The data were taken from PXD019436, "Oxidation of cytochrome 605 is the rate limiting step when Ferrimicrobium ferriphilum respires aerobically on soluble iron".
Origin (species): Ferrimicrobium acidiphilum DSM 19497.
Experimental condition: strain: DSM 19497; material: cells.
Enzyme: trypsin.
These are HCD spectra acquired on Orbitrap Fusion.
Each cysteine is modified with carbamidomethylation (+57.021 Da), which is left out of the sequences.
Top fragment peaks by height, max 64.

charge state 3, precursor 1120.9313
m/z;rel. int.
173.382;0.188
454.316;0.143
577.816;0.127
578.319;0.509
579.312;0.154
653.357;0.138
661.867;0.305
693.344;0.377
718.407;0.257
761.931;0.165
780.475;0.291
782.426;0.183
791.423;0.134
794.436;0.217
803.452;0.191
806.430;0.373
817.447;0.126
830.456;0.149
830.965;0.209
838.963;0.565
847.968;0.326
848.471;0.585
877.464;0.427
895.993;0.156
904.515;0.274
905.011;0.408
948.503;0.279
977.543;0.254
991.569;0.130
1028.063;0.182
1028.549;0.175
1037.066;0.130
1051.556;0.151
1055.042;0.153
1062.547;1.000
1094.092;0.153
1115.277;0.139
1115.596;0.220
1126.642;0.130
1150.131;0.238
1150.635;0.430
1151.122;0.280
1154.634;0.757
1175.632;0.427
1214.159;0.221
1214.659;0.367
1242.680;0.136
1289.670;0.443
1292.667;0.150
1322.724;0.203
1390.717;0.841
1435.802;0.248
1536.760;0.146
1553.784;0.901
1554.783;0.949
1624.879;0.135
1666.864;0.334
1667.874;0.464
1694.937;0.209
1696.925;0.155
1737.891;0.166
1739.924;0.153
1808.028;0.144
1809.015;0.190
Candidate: LIARPAGTPNYPALSTAIYTNINAALN(deam)GSTSVK (near certain)
Modifications: deamidation on N27
Chemical formula: C149H242N40O48
Theoretical neutral mass: 3359.7725 Da
Precursor error: -0.1 ppm
Bonds covered: 19 of 32
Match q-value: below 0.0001
Protein: Putative ABC transporter-binding protein (FEAC_27220, A0A0D8FQH5)
Observed mass: 3359.772 Da
Peak assignments:
- 578.319: y6+
- 693.344: y7+
- 806.430: y8+
- 877.464: y9+
- 948.503: y10+
- 1062.547: y11+
- 1175.632: y12+
- 1289.670: y13+
- 1390.717: y14+
- 1553.784: y15+
- 1666.864: y16+
- 1737.891: y17+
- 454.316: b4+
- 780.475: b8+
- 991.569: b10+
- 1154.634: b11+
- 577.816: b11++
- 1322.724: b13+
- 661.867: b13++
- 1435.802: b14+
- 718.407: b14++
- 761.931: b15++
- 1694.937: b17+
- 847.968: b17++
- 1808.028: b18+
- 904.515: b18++
- 1150.131: b22++
- 1242.680: b24++
- 579.312: y12-H2O++
- 1536.760: y15-NH3+
- 653.357: b13-NH3++
- 803.452: b16-H2O++
- 838.963: b17-H2O++
- 895.993: b18-NH3++
- 977.543: b19-NH3++
- 1028.063: b20-NH3++
- 1126.642: a11+
- 848.471: b17++ M+1
- 905.011: b18++ M+1
- 1150.635: b22++ M+1
- 1554.783: y15+ M+1
- 1667.874: y16+ M+1